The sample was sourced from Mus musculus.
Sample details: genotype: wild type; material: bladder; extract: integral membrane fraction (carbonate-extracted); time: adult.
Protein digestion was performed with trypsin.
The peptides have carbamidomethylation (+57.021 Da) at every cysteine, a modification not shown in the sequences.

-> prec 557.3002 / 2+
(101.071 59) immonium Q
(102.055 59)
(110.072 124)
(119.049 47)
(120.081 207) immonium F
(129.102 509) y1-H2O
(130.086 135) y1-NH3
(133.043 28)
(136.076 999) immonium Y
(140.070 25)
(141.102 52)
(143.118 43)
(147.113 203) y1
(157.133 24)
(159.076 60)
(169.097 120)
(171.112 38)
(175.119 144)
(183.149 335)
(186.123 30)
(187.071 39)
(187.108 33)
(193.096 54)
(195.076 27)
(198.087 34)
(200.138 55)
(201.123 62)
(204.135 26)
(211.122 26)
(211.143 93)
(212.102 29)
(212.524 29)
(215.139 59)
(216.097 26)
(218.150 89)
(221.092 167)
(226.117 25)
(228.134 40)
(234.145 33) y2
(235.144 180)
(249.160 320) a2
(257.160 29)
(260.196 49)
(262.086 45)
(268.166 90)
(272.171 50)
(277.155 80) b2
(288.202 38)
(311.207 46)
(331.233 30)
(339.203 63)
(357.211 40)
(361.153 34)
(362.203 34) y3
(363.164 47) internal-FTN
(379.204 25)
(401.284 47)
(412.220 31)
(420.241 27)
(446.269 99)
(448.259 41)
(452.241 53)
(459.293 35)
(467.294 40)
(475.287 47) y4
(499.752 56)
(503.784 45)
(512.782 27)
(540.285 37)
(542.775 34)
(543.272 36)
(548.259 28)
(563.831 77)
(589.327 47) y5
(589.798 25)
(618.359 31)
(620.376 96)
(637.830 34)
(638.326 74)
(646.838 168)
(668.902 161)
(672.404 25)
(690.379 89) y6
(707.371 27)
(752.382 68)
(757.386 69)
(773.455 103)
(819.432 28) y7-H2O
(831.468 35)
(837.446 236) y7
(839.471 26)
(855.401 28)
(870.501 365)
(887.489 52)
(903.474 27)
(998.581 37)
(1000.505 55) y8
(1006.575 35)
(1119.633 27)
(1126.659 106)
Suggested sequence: LYFTNLQSK
Probability: 99%
Molecular formula: C52H80N12O15
Bond coverage: 8 of 8
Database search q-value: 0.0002
From protein: Mechanosensitive cation channel TMEM63B (Tmem63b, Q3TWI9)
Residues: 296-304
Precursor neutral mass: 1112.586 Da
Residues whose order the peaks leave open: none